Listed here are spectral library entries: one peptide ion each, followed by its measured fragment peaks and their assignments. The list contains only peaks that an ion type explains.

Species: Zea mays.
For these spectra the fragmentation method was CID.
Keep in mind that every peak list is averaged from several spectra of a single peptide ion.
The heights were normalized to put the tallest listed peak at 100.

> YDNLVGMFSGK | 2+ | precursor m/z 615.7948
(251.098, 6) a_2
(279.092, 13) b_2
(291.161, 10) y_3
(343.156, 7) internal-DNL
(393.134, 42) b_3
(438.228, 15) y_4
(478.222, 15) a_4
(506.217, 15) b_4
(569.267, 12) y_5
(577.289, 6) a_5
(605.282, 5) b_5
(626.287, 100) y_6
(725.354, 97) y_7
(838.438, 27) y_8
(935.454, 6) y_9-NH3
(952.480, 29) y_9
(1050.481, 6) y_10-NH3
(1067.506, 22) y_10
Estimated confidence: 99%

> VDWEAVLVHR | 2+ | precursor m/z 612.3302
(274.113, 5) internal-DW-CO
(288.129, 4) internal-WE-CO
(302.109, 8) internal-DW
(312.174, 9) y_2
(316.125, 6) internal-WE
(387.161, 6) internal-WEA
(401.174, 9) b_3
(411.240, 17) y_3
(431.148, 8) internal-DWE
(496.761, 12) y_8-NH3^2
(502.186, 9) internal-DWEA
(505.272, 11) y_8^2
(524.321, 46) y_4
(530.219, 8) b_4
(562.789, 11) y_9^2
(601.254, 16) b_5
(623.389, 48) y_5
(677.403, 6) y_6-NH3
(694.426, 100) y_6
(700.315, 8) b_6
(805.458, 7) y_7-H2O
(813.399, 4) b_7
(823.468, 77) y_7
(1009.546, 31) y_8
(1124.574, 17) y_9
Estimated confidence: 99%

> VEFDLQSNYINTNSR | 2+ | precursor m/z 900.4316
(376.186, 38) b_3
(477.238, 36) y_4
(491.208, 54) b_4
(576.297, 25) a_5
(591.277, 100) y_5
(604.292, 36) b_5
(655.312, 12) y_11^2
(687.332, 17) y_6-NH3
(704.358, 80) y_6
(732.344, 42) b_6
(777.853, 10) y_13-NH3^2
(786.364, 31) y_13^2
(786.865, 33) y_13^2 M+1
(819.381, 10) b_7
(850.393, 6) y_7-NH3
(867.424, 40) y_7
(868.415, 21) y_7 M+1
(891.420, 23) p-H2O^2
(891.907, 49) p-NH3^2
(915.413, 7) b_8-H2O
(916.400, 12) b_8-NH3
(981.459, 50) y_8
(1051.456, 6) y_9-NH3
(1068.493, 94) y_9
(1079.456, 5) b_9-NH3
(1096.476, 23) b_9
(1196.549, 48) y_10
(1209.567, 9) b_10
(1309.628, 8) y_11
Estimated confidence: 99%